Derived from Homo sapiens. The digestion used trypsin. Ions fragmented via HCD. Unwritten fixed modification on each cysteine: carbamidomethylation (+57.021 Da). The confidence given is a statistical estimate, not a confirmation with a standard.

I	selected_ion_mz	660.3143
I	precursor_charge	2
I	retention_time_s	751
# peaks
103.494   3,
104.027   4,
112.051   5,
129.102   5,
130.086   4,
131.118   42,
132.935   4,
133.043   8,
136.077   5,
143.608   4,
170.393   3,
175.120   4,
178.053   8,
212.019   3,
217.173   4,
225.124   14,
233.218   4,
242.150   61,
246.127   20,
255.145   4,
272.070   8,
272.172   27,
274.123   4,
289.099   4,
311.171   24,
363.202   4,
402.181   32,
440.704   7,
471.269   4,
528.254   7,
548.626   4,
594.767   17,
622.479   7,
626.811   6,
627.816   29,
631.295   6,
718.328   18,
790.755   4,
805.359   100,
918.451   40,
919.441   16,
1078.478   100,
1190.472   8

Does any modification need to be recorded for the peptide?
Modifications to report: none.

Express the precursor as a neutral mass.
(m/z − 1.00728) × 2 = 1318.614 Da.

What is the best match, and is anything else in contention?
IQCISSCAQPR (secure, 99%)

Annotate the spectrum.
805.36 y7
1078.48 y9
242.15 b2
918.45 y8
402.18 b3
272.17 y2
246.13 internal CI-CO
718.33 y6
594.77 y10-H2O++
225.12 b2-NH3
133.04 Imm-C(cam)
631.30 y5
175.12 y1
471.27 y4
274.12 internal CI
255.15 y2-NH3

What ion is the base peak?
mz=805.359; ion=y7; description=the last 7 residues (SSCAQPR), charge 1+